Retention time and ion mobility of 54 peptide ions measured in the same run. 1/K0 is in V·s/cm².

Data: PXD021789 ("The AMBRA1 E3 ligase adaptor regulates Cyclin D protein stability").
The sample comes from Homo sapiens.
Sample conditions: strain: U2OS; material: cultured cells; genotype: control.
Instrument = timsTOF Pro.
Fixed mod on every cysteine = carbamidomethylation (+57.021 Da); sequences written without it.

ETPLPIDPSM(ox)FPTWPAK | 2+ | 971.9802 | 30.1 min | 1.182
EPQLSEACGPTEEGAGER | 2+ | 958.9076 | 11.7 min | 1.092
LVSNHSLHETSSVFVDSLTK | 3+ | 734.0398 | 19.2 min | 0.955
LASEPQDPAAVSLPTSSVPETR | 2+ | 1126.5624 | 20.3 min | 1.228
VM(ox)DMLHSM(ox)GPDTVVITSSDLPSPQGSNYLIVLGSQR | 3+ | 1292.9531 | 30.3 min | 1.180
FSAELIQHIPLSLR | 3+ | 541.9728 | 27.5 min | 0.857
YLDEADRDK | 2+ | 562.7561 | 1.5 min | 0.890
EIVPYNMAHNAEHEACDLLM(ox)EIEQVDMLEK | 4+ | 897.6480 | 38.0 min | 0.931
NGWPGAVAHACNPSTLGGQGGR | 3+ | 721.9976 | 28.5 min | 0.988
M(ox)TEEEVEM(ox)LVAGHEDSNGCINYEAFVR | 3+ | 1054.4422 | 26.0 min | 1.066
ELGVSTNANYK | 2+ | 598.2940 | 10.2 min | 0.920
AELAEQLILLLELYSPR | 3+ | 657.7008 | 46.3 min | 0.946
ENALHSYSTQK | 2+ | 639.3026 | 4.1 min | 0.937
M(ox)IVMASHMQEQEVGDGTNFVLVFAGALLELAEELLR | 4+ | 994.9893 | 47.3 min | 1.149
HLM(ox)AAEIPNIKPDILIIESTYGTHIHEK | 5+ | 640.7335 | 27.6 min | 0.890
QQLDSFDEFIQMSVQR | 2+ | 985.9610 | 30.1 min | 1.162
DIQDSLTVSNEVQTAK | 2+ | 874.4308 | 17.6 min | 1.101
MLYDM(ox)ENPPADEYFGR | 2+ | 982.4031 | 21.0 min | 1.165
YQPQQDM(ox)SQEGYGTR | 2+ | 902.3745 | 7.2 min | 1.062
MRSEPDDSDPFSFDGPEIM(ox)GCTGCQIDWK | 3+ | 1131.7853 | 26.0 min | 1.074
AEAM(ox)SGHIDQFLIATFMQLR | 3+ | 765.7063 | 36.4 min | 1.036
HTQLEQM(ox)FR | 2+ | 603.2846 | 8.1 min | 0.914
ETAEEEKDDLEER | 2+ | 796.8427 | 7.0 min | 1.055
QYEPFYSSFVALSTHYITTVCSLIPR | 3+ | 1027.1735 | 43.3 min | 1.081
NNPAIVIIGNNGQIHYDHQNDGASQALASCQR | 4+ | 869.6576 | 20.3 min | 1.079
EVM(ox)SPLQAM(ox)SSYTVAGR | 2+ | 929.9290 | 17.0 min | 1.109
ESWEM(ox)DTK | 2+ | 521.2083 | 5.2 min | 0.858
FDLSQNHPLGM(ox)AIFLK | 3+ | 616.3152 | 24.9 min | 0.891
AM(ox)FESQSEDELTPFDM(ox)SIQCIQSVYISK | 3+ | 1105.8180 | 31.7 min | 1.098
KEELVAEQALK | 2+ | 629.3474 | 11.5 min | 0.936
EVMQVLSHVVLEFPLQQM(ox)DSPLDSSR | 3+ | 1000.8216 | 34.8 min | 1.051
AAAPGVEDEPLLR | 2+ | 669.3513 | 17.5 min | 0.971
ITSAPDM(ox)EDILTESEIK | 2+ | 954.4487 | 20.3 min | 1.159
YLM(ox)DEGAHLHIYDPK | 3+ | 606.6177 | 15.9 min | 0.905
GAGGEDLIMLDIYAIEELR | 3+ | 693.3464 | 40.0 min | 0.942
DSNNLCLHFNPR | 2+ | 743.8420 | 16.9 min | 1.020
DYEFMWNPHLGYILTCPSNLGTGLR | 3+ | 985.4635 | 34.6 min | 1.067
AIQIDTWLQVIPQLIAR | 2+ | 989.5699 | 42.5 min | 1.183
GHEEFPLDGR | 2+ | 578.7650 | 11.3 min | 0.887
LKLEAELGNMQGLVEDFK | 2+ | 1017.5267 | 29.9 min | 1.218
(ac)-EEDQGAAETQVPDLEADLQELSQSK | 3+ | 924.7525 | 24.4 min | 1.038
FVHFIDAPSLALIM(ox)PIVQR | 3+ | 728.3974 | 32.9 min | 0.913
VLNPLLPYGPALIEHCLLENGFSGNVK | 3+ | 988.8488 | 37.8 min | 1.075
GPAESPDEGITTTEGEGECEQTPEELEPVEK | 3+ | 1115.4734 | 19.0 min | 1.071
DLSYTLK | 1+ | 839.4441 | 8.1 min | 1.215
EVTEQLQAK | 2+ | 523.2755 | 9.0 min | 0.861
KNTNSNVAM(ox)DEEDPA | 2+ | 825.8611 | 5.4 min | 1.027
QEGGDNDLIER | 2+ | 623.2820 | 8.5 min | 0.914
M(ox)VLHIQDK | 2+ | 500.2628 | 4.7 min | 0.873
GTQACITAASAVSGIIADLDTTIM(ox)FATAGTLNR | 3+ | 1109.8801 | 47.0 min | 1.149
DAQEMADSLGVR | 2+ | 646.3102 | 16.4 min | 0.939
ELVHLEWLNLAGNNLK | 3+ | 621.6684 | 29.7 min | 0.926
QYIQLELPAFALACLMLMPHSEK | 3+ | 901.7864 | 43.5 min | 1.153
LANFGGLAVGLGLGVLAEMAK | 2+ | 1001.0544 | 44.1 min | 1.216